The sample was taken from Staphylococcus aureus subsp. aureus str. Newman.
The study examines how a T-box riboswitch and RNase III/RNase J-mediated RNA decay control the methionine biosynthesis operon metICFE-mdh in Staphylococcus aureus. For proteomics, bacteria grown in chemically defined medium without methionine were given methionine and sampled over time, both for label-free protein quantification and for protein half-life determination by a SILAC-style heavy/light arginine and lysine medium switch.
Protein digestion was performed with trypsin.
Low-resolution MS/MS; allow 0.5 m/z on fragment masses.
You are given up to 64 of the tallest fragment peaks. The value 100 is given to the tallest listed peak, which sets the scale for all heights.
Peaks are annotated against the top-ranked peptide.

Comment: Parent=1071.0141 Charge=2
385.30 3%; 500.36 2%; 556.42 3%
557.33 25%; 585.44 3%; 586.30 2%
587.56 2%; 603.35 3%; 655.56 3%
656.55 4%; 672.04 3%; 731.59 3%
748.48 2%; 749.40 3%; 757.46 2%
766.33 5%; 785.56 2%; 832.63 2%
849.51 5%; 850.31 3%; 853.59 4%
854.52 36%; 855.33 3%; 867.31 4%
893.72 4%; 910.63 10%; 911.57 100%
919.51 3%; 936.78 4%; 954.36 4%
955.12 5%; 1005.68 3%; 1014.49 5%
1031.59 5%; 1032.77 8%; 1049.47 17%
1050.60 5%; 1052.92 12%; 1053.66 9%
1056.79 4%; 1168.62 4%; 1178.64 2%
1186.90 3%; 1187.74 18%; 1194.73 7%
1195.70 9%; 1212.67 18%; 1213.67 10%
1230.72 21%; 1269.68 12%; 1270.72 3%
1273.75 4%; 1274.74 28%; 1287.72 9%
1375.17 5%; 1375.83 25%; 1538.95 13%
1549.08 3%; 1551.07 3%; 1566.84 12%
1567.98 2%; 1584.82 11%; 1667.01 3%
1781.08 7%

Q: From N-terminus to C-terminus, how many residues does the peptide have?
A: Residues: 19.

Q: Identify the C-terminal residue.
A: R, that is, arginine.

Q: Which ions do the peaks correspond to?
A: y3 (385.30) | y4 (500.36) | y5 (557.33) | y6 (656.55) | y7 (757.46) | y8 (854.52) | y9 (911.57) | y11 (1187.74) | y12 (1274.74) | y13 (1375.83) | y14 (1538.95) | y15 (1667.01) | y16 (1781.08) | y17²⁺ (955.12) | y18²⁺ (1005.68) | b5 (603.35) | b6 (766.33) | b8 (954.36) | b10 (1230.72) | b11 (1287.72) | b14 (1584.82) | y9-H2O (893.72) | y10-H2O (1056.79) | b6-H2O (748.48) | b6-NH3 (749.40) | b7-H2O (849.51) | b9-H2O (1049.47) | b10-H2O (1212.67) | b11-H2O (1269.68) | b14-H2O (1566.84) | y8 M+1 (855.33) | b14-H2O M+1 (1567.98)

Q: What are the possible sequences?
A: MTQNQYTSLYGPTVGDSIR(+10.01)
Confidence: very strong, 99%